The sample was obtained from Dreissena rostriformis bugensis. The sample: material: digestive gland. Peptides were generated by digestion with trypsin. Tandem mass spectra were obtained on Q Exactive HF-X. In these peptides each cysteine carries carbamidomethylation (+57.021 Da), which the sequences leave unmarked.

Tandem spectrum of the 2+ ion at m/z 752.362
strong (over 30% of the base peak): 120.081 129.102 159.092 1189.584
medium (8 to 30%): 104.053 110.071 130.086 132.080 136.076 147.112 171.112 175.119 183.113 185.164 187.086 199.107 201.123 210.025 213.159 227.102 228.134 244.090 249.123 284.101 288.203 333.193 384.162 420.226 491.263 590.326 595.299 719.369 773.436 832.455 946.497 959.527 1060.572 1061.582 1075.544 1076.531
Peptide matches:
- AGWNENLEVASWK [very strong]
Formula: C68H98N18O21; Calculated monoisotopic mass: 1502.7154 Da; Matched intensity: 57%; Backbone bonds with an ion: 10 of 12; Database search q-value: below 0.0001; Source protein: Uncharacterized protein (DPMN_110662, A0A9D4KCF2); Location: 53-65
Annotation:
129.102  y1-H2O
130.086  y1-NH3
147.112  y1
159.092  W immonium
171.112  int(VA)
228.134  int(NL)
333.193  y2
420.226  y3
491.263  y4
590.326  y5
595.299  y10²⁺
719.369  y6
832.455  y7
946.497  y8
1075.544  y9
1189.584  y10